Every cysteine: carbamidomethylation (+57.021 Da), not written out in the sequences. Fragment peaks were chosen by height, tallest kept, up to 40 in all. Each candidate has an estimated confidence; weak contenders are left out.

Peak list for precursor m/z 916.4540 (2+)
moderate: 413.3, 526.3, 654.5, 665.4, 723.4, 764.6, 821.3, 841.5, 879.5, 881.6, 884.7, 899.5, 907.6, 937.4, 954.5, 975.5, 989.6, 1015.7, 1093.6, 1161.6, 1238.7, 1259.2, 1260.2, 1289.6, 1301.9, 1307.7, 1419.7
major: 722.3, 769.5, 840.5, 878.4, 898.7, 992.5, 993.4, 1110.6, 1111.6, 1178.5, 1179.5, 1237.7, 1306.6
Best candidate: GLEIIQWNGVGSNGMEK - 99%
Mods: none
Chemical formula: C79H126N22O26S
Precursor mass error: +0.0 ppm
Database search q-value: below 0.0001
Order not shown by the fragments: G1-I4, S12-K17
Fragment annotation:
mz,ion
665.4,y6
722.3,y7
821.3,y8
878.4,y9
992.5,y10
1178.5,y11
1306.6,y12
1419.7,y13
413.3,b4
526.3,b5
654.5,b6
840.5,b7
954.5,b8
1110.6,b10
975.5,y10-NH3
1161.6,y11-NH3
1289.6,y12-NH3
937.4,b8-NH3
1093.6,b10-NH3
907.6,precursor-H2O++
723.4,y7 isotope
841.5,b7 isotope
879.5,y9 isotope
993.4,y10 isotope
1111.6,b10 isotope
1179.5,y11 isotope
1307.7,y12 isotope

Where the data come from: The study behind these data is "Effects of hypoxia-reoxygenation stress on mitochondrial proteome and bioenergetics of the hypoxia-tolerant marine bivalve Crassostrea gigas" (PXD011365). The sample under study is from Magallana gigas. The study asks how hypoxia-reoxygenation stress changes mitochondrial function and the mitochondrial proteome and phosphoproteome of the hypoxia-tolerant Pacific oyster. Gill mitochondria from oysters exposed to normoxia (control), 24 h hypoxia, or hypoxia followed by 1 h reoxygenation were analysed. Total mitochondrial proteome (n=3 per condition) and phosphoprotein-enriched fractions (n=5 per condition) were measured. Sample details: material: gill mitochondria; extract: phosphoprotein-enriched mitochondrial proteins. The proteins had been digested by trypsin. MS2 resolution: low (0.5 m/z tolerance).